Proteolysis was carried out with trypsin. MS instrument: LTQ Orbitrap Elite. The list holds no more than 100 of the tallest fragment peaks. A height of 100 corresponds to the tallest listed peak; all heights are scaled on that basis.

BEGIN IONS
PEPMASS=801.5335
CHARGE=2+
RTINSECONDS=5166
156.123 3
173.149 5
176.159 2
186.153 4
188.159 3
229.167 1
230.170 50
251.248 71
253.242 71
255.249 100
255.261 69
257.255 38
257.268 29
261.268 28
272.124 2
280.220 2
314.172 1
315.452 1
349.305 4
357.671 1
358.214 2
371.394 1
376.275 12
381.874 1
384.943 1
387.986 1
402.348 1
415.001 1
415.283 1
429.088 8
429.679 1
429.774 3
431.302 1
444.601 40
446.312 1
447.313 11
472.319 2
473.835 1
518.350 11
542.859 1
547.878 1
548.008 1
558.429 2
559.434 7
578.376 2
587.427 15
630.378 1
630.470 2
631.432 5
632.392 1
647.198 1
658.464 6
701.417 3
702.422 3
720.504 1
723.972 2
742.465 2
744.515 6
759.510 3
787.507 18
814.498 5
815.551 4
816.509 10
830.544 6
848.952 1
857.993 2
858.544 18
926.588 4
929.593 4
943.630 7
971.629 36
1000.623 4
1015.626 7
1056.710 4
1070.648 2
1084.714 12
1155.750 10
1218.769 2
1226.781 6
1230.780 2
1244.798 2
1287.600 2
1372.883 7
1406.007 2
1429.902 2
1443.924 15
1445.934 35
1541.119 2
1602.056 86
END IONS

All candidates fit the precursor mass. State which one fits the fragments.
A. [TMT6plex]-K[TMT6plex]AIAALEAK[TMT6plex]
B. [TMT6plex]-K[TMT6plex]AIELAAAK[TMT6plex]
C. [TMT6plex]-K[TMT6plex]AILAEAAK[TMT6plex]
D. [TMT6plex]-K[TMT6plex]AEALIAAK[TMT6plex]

Selected: D, [TMT6plex]-K[TMT6plex]AEALIAAK[TMT6plex].

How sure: high
Fragment matches: 230.170 is tag ion, 272.124 is int. AEA, 314.172 is int. EAL, 376.275 is y1, 429.774 is b4(2+), 447.313 is y2, 518.350 is y3, 542.859 is b6(2+), 559.434 is a1, 578.376 is b7(2+), 587.427 is b1, 630.470 is a2, 631.432 is y4, 658.464 is b2, 744.515 is y5, 759.510 is a3, 787.507 is b3, 815.551 is y6, 830.544 is a4, 858.544 is b4, 926.588 is y7-18, 943.630 is a5, 971.629 is b5, 1015.626 is y8, 1056.710 is a6, 1084.714 is b6, 1155.750 is b7, 1226.781 is b8, 1602.056 is prec